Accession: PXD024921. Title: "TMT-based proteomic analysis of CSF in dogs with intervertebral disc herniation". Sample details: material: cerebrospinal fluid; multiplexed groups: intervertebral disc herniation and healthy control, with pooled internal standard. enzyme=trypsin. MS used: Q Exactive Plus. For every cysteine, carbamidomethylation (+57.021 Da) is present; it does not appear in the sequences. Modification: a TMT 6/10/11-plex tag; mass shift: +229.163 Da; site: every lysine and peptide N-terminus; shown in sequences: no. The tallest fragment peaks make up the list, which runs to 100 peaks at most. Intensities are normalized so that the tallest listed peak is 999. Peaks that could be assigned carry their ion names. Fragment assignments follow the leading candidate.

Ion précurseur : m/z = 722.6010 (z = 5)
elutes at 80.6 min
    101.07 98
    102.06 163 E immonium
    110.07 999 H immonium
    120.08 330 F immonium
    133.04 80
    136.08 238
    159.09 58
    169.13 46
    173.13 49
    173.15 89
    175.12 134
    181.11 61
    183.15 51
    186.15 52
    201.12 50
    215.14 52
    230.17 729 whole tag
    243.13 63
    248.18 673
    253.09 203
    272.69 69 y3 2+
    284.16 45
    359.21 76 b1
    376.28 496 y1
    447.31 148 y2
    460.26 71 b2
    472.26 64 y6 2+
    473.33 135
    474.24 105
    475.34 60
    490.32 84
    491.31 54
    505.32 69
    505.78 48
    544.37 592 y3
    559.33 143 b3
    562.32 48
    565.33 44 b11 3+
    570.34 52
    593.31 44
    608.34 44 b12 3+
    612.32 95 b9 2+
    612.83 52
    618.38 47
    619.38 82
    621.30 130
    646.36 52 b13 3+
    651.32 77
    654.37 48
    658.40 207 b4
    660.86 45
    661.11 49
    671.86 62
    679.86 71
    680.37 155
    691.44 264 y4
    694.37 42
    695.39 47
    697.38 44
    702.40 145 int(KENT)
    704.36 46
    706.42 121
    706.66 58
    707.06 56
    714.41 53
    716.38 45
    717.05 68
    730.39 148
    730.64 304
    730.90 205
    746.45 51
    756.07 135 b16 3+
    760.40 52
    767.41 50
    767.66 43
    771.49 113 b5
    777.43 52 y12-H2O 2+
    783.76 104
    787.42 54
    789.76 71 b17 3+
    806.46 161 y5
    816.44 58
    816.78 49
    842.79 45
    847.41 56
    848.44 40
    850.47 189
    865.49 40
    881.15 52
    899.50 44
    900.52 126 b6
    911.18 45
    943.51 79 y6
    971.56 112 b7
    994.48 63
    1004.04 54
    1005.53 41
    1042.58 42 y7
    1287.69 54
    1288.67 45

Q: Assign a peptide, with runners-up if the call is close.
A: ETVVLEAHDLKENTEVTVTVHDFPAK
Estimated probability: 0.99
Runners-up: n/a

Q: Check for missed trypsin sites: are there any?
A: 1 in total, after K11.